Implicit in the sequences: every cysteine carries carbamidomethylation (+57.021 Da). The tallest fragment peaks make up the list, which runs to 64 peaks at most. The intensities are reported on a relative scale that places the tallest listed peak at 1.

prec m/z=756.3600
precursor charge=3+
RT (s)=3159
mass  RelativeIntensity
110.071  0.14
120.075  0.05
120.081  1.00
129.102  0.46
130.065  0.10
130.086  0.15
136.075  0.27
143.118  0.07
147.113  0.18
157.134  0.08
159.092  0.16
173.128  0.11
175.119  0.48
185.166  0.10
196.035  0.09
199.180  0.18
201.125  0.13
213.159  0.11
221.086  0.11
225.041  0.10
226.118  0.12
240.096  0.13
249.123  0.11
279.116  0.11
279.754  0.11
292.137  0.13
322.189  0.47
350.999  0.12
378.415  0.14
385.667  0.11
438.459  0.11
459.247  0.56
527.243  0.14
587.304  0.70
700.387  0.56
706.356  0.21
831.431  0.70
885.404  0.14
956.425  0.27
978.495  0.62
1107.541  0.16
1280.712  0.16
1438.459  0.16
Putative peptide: EQMRPQDAFGQFMLQHFR with an M+1 precursor
Match probability: 90%
Alternatives: n/a
Calculated mass: 2265.0572 Da
From protein: tRNA wybutosine-synthesizing protein 4 (LCMT2, O60294)
Residues: 219-236
Protein's organism: Homo sapiens
Observed mass: 2266.058 Da (M+1 peak)
Labelled peaks: 120.081: imm. F; 587.304: y_4; 831.431: y_6; 978.495: y_7; 700.387: y_5; 459.247: y_3; 175.119: y_1; 322.189: y_2; 956.425: b_8; 527.243: b_4-H2O; 110.071: imm. H; 240.096: b_2-H2O; 226.118: internal-PQ; 279.116: internal-FM

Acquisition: Source species: Homo sapiens. The method of fragmentation was HCD.